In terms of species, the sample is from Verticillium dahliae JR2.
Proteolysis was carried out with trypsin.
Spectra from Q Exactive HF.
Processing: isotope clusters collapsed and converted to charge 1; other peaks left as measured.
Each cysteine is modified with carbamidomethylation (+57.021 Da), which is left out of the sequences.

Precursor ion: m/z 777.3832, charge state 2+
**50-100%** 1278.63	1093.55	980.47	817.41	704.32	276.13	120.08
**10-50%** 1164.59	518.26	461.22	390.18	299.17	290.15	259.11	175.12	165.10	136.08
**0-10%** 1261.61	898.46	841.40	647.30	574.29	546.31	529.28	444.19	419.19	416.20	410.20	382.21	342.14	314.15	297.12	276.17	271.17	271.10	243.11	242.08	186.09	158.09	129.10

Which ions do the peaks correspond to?
175.12  y1 +R
290.15  y2 +D
419.19  y3 +E
518.26  y4 +V
647.30  y5 +E
704.32  y6 +G
817.41  y7 +L
980.47  y8 +Y
1093.55  y9 +L
1164.59  y10 +A
1278.63  y11 +N
276.13  b2 +FQ
390.18  b3 +N
461.22  b4 +A
574.29  b5 +L
158.09  y1-NH3
1261.61  y11-NH3
259.11  b2-NH3
444.19  b4-NH3
546.31  a5
186.09  int. NA
243.11  int. QN
299.17  int. NAL
314.15  int. QNA
120.08  imm F
136.08  imm Y

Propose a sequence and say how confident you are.
* FQNALYLGEVEDR: 99%